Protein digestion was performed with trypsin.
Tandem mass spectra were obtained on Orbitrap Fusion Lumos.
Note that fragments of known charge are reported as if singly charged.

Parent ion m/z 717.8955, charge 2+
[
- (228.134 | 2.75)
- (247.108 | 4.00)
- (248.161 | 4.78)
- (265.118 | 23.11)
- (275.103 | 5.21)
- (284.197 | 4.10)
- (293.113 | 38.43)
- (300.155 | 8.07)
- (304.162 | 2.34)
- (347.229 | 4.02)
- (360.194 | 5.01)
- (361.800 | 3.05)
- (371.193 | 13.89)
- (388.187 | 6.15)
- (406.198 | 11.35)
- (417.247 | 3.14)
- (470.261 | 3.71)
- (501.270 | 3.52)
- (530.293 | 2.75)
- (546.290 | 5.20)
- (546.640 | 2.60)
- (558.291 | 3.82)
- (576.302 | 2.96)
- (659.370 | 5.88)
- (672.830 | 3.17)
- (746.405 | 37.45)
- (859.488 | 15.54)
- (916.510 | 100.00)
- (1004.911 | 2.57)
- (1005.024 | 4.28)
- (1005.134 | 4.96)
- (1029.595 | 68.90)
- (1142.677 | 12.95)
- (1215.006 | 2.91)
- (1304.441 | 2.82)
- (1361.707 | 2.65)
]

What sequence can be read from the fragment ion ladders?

The neutral mass is 1433.776 Da for the 2+ precursor at m/z 717.8955.

Stepping through the y ions from the C-terminus, beginning from water plus a proton (19.018):
y2 304.162: +285.144 = a mass that would fit E + R, or V + W
y3 417.247: +113.085 = L/I
y4 546.290: +129.043 = E
y5 659.370: +113.080 = L/I
y6 746.405: +87.035 = S
y7 859.488: +113.083 = L/I
y8 916.510: +57.022 = G
y9 1029.595: +113.085 = L/I
y10 1142.677: +113.082 = L/I
Intact peptide (MH+) less the final y ion: 292.11 = a mass that would fit E + Y

b series | from N-terminus | start H+ (1.007):
b2 293.113: +292.106 = a mass that would fit E + Y
b3 406.198: +113.085 = L/I
b5 576.302: +170.104 = a mass that would fit A + V, or G + L/I

Reading, N- to C-terminus: [292.106 Da]LLGLSLEL[285.144 Da] (unresolved stretches are given as masses). Each L may be isoleucine.

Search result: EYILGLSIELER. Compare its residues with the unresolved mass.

292.106: EY, 292.106 by calculation
285.144: ER, 285.144 by calculation
Calculated mass 1433.777 Da; observed 1433.776 Da.

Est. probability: 0.99
Labelled peaks:
916.510  y(8)+
1029.595  y(9)+
293.113  b(2)+
746.405  y(6)+
265.118  a(2)+
859.488  y(7)+
1142.677  y(10)+
406.198  b(3)+
388.187  b(3)-H2O+
659.370  y(5)+
275.103  b(2)-H2O+
546.290  y(4)+
284.197  internal ILG
558.291  b(5)-H2O+
501.270  b(4)-H2O+
417.247  y(3)+
576.302  b(5)+
304.162  y(2)+